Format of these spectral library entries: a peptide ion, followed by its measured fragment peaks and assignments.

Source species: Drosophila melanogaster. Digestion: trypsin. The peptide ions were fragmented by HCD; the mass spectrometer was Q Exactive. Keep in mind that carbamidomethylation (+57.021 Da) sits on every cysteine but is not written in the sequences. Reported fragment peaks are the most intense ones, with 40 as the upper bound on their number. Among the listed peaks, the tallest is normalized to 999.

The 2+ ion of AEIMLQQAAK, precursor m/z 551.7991
101.071,153 [immonium Q];102.055,362 [immonium E];112.087,107;120.081,289;127.087,325;129.066,107;
129.102,481 [y1-H2O+];130.086,319 [y1-NH3+];136.076,165;143.118,150;147.113,349 [y1+];155.082,263;
169.133,255;173.092,858 [a2+];175.120,293;187.108,136;201.087,999 [b2+];204.134,188;
213.087,110;215.139,123;217.136,357 [IM-CO internal];218.148,106 [y2+];240.098,130;242.150,160 [LQ internal];
245.131,193 [IM internal];257.123,155 [QQ internal];271.141,103 [QAA internal];272.135,131;289.187,155 [y3+];311.136,194;
314.172,211 [b3+];370.208,115 [LQQ internal];373.188,125 [MLQ internal];400.218,191 [y4-NH3+];417.245,238 [y4+];527.293,108;
528.280,156 [y5-NH3+];545.305,214 [y5+];658.389,365 [y6+];789.426,330 [y7+]
Reliability: very high, 99%

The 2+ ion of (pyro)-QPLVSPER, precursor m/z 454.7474
100.113,105;112.087,145 [immonium R-NH3];116.071,69;120.081,332;129.102,257;130.087,130;
136.076,135;147.113,206;158.093,135 [y1-NH3+];159.113,79 [VS-CO internal];173.129,137;174.056,111;
175.105,78;175.120,656 [y1+];181.097,314 [a2+];185.092,95 [SP internal];185.165,512;187.108,90 [VS internal];
201.124,80;209.092,275 [b2+];226.806,156;227.103,84 [PE internal];255.146,78;272.172,269;
274.188,73;294.182,133 [a3+];303.756,128;375.236,72;384.188,183 [y3-NH3+];387.668,71;
401.215,300 [y3+];402.213,87;403.201,75;458.236,86;471.225,102 [y4-NH3+];488.246,999 [y4+];
521.279,122;587.313,180 [y5+];700.401,184 [y6+];707.349,130
Reliability: very high, 99%

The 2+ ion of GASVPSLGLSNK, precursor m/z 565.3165
101.072,241 [a2+];110.072,115;120.081,239;129.066,281 [b2+];129.102,999 [y1-H2O+];130.087,202 [y1-NH3+];
136.076,207;141.102,92;147.113,327 [y1+];157.097,80;159.113,203;167.081,82;
169.098,107;169.134,103;171.076,145;175.119,167;183.113,81;183.149,145;
185.092,169;198.087,439 [b3-H2O+];216.098,362 [b3+];226.118,187;244.165,192;252.135,74;
258.144,123 [ASV internal];261.155,99 [y2+];269.160,167;280.165,95 [PSL-H2O internal];297.155,92 [b4-H2O+];298.177,78 [PSL internal];
303.753,79;348.187,198 [y3+];355.196,166 [ASVP internal];359.193,76;440.287,90;518.292,153 [y5+];
631.380,110 [y6+];718.416,106 [y7+];784.467,105;815.469,272 [y8+]
Reliability: very high, 99%